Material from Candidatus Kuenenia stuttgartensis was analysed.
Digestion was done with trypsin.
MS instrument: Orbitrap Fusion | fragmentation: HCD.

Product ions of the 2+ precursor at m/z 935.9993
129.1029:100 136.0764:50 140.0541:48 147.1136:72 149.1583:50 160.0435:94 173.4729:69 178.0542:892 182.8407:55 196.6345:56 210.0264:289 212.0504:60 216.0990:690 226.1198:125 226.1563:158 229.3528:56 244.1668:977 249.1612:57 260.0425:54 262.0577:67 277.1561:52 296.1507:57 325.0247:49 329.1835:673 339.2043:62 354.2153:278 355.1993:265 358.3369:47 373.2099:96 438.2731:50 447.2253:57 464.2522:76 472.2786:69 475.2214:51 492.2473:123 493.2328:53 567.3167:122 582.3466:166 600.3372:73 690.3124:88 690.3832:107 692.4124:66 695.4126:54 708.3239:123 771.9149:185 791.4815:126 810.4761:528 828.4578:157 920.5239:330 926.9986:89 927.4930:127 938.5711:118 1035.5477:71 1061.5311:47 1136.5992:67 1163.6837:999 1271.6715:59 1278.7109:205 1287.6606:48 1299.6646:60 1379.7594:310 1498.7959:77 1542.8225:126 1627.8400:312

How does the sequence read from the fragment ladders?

Precursor record: m/z 935.9993 | charge 2+ | neutral mass 1869.984 Da.

With water plus a proton (19.018) as the starting point, the y ladder from the C-terminus reads:
y1 147.1136: +128.0958 = K
y2 244.1668: +97.0532 = P
y3 373.2099: +129.0431 = E
y4 472.2786: +99.0687 = V
y5 600.3372: +128.0586 = Q
y7 810.4761: +210.1389 = possibly L/I + P
y8 938.5711: +128.0950 = K
y10 1163.6837: +225.1126 = possibly P + Q
y11 1278.7109: +115.0272 = D
y12 1379.7594: +101.0485 = T
y13 1542.8225: +163.0631 = Y
The whole peptide (MH+) lies 328.17 above the last y ion, matching a gap of unknown composition

We read the b series from the N-terminus, starting from a proton (1.007):
b2 216.0990: +215.0917 = possibly N + T, or Q + S
b3 329.1835: +113.0845 = L/I
b4 492.2473: +163.0638 = Y
b6 708.3239: +216.0766 = possibly D + T, or E + S
b 1061.5311: +353.2072 = a gap of unknown composition
b 1271.6715: +210.1404 = possibly L/I + P
b 1498.7959: +227.1244 = possibly A + R, or L/I + N, or Q + V
b 1627.8400: +129.0441 = E
Interval from the last b ion to the full peptide (MH+ less H2O): 225.14 = possibly K + P

Partial sequence: (215.0917 Da)LYTD(225.1126 Da)K(210.1404 Da)QVEPK. Read L as L or I.

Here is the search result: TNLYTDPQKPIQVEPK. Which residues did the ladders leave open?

Gap 215.0917 -> TN (215.091)
Gap 225.1126 -> PQ (225.111)
Gap 210.1404 -> PI (210.137)
The peptide's calculated mass is 1869.984 Da.

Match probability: 99%
Peak identities: 147.1136: y(1); 244.1668: y(2); 373.2099: y(3); 472.2786: y(4); 600.3372: y(5); 810.4761: y(7); 938.5711: y(8); 1163.6837: y(10); 582.3466: y(10)²⁺; 1278.7109: y(11); 1379.7594: y(12); 690.3832: y(12)²⁺; 1542.8225: y(13); 771.9149: y(13)²⁺; 828.4578: y(14)²⁺; 216.0990: b(2); 329.1835: b(3); 492.2473: b(4); 708.3239: b(6); 1061.5311: b(9); 1271.6715: b(11); 1498.7959: b(13); 1627.8400: b(14); 129.1029: y(1)-H2O; 226.1563: y(2)-H2O; 355.1993: y(3)-H2O; 695.4126: y(6)-H2O; 475.2214: b(4)-NH3; 690.3124: b(6)-H2O; 464.2522: a(4); 926.9986: parent-H2O²⁺; 927.4930: parent-NH3²⁺; 226.1198: PQ internal; 249.1612: LY-CO internal; 277.1561: LY internal; 339.2043: PIQ internal; 354.2153: PQK internal; 438.2731: PIQV internal; 493.2328: LYTD internal; 567.3167: PIQVE internal; 692.4124: PQKPIQ internal; 136.0764: immonium Y